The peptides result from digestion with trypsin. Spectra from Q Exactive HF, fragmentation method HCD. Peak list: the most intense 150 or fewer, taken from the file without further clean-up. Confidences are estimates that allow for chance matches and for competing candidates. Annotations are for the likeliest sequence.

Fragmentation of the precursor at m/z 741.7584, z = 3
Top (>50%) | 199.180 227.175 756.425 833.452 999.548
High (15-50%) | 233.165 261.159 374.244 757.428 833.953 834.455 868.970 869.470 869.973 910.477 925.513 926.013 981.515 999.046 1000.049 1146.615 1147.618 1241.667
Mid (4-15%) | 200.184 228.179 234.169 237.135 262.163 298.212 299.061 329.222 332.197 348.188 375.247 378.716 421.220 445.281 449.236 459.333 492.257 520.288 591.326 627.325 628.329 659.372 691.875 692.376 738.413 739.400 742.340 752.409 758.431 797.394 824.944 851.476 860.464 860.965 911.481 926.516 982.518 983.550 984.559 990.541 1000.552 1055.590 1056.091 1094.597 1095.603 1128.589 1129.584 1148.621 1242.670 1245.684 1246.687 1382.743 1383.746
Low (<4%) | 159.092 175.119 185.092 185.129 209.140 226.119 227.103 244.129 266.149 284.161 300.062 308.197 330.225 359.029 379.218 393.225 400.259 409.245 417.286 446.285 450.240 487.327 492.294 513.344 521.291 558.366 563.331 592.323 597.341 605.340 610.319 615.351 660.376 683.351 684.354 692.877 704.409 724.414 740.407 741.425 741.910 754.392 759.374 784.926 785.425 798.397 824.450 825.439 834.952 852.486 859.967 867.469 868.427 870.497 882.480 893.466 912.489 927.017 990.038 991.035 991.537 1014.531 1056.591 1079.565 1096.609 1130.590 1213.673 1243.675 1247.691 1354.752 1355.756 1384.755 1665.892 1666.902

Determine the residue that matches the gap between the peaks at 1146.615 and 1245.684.
A difference of 99.069 is observed; it matches valine (V), residue mass 99.068.

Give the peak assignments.
y3 (348.188), y4 (449.236), y6 (659.372), y7 (756.425), y7 2+ (378.716), y9 (983.550), y10 (1146.615), y11 (1245.684), y12 (1382.743), y12 2+ (691.875), y14 2+ (784.926), y15 (1665.892), y15 2+ (833.452), y16 2+ (868.970), y17 2+ (925.513), y18 2+ (999.046), y19 2+ (1055.590), b2 (227.175), b3 (374.244), b4 (487.327), b5 (558.366), b12 (1354.752), y2-NH3 (244.129), y7-H2O (738.413), y7-NH3 (739.400), y15-H2O 2+ (824.450), y15-NH3 2+ (824.944), y16-H2O 2+ (859.967), y16-NH3 2+ (860.464), y18-H2O 2+ (990.038), y18-NH3 2+ (990.541), a2 (199.180), a4 (459.333), int PS (185.092), int IA (185.129), int VH-CO (209.140), int LF-CO (233.165), int VH (237.135), int LF (261.159), int PSV-H2O (266.149), int PSV (284.161), int IPP (308.197), int FIA (332.197), int PPLT (409.245), int PSVH (421.220), int LFIA (445.281), int PSVHV (520.288), int PPLTSN (610.319), int PSVHVY (683.351), a2 iso1 (200.184), b2 iso1 (228.179), int LF-CO iso1 (234.169), int LF iso1 (262.163), b3 iso1 (375.247), y7 2+ iso1 (379.218), int LFIA iso1 (446.285), y4 iso1 (450.240), int PSVHV iso1 (521.291), y6 iso1 (660.376), int PSVHVY iso1 (684.354), y12 2+ iso1 (692.376), y12 2+ iso2 (692.877), y7-NH3 iso1 (740.407), y7 iso1 (757.428), y7 iso2 (758.431), y14 2+ iso1 (785.425), y15-NH3 2+ iso1 (825.439), y15 2+ iso1 (833.953), y15 2+ iso2 (834.455), y15 2+ iso3 (834.952), y16-NH3 2+ iso1 (860.965), y16 2+ iso1 (869.470), y16 2+ iso2 (869.973), y17 2+ iso1 (926.013), y17 2+ iso2 (926.516), y17 2+ iso3 (927.017), y9 iso1 (984.559), y18-NH3 2+ iso1 (991.035), y18-NH3 2+ iso2 (991.537), y18 2+ iso1 (999.548), y18 2+ iso2 (1000.049), y18 2+ iso3 (1000.552), y19 2+ iso1 (1056.091), y19 2+ iso2 (1056.591), y10 iso1 (1147.618), y10 iso2 (1148.621), y11 iso1 (1246.687), y11 iso2 (1247.691), b12 iso1 (1355.756), y12 iso1 (1383.746), y12 iso2 (1384.755), y15 iso1 (1666.902)

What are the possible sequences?
ILFIAPSVHVYNIPPLTSNK
Assignment confidence: 99%

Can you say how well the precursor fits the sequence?
The expected m/z is 741.7561, making the error +3.2 ppm.

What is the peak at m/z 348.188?
m/z: 348.188 | Ion: y3 | Description: the last 3 residues (SNK), charge 1+

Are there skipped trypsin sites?
None.